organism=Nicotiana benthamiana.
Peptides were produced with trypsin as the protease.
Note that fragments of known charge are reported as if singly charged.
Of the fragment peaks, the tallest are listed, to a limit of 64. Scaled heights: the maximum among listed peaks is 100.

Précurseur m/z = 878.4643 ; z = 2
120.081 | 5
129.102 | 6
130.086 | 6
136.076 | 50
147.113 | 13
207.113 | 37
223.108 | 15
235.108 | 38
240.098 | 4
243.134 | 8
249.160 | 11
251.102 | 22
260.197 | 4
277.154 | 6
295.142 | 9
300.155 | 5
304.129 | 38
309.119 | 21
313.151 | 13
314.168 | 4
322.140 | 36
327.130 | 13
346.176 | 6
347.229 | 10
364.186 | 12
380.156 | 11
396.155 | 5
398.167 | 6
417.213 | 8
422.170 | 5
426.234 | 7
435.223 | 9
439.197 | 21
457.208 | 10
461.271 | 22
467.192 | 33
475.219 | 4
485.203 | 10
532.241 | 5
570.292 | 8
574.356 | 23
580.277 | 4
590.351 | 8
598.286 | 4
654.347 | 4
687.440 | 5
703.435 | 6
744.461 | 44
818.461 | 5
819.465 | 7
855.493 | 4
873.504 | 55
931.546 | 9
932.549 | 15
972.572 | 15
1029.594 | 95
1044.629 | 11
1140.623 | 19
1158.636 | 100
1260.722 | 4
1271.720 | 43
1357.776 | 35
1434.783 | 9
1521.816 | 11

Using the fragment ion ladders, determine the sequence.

Neutral precursor mass: 1754.914 Da, from m/z 878.4643 at charge 2+.

With water plus a proton (19.018) as the starting point, the y ladder from the C-terminus reads:
y1 147.113: +128.095 = K
y2 260.197: +113.084 = L/I
y3 347.229: +87.032 = S
y4 461.271: +114.042 = N
y5 574.356: +113.085 = L/I
y6 687.440: +113.084 = L/I
y7 744.461: +57.021 = G
y8 873.504: +129.043 = E
y9 972.572: +99.068 = V
y10 1029.594: +57.022 = G
y11 1158.636: +129.042 = E
y12 1271.720: +113.084 = L/I
y13 1434.783: +163.063 = Y
y14 1521.816: +87.033 = S
Last y ion to whole peptide (MH+): 234.11 = perhaps A + Y, or F + S, or H + P (order unknown)

b series, N-terminal residue first, counted from a proton (1.007):
b2 235.108: +234.101 = perhaps A + Y, or F + S, or H + P (order unknown)
b3 322.140: +87.032 = S
b4 485.203: +163.063 = Y
b5 598.286: +113.083 = L/I

That gives <234.101>SYLEGVEGLLNSLK; these steps do not settle the rest. I and L are not distinguished.

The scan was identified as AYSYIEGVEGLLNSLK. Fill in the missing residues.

234.101: AY, 234.100 by calculation
Calculated mass 1754.909 Da; observed 1754.914 Da.

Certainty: 99%
Annotation: y1 (147.113) | y2 (260.197) | y3 (347.229) | y4 (461.271) | y5 (574.356) | y6 (687.440) | y7 (744.461) | y8 (873.504) | y9 (972.572) | y10 (1029.594) | y11 (1158.636) | y12 (1271.720) | y13 (1434.783) | y14 (1521.816) | b2 (235.108) | b3 (322.140) | b4 (485.203) | b5 (598.286) | y1-H2O (129.102) | y1-NH3 (130.086) | y8-H2O (855.493) | y11-H2O (1140.623) | b3-H2O (304.129) | b4-H2O (467.192) | b5-H2O (580.277) | a2 (207.113) | a4 (457.208) | a5 (570.292) | internal-YS-CO (223.108) | internal-IE (243.134) | internal-YI-CO (249.160) | internal-YS (251.102) | internal-YI (277.154) | internal-IEG (300.155) | internal-SYI-H2O (346.176) | internal-SYI (364.186) | Y immonium (136.076)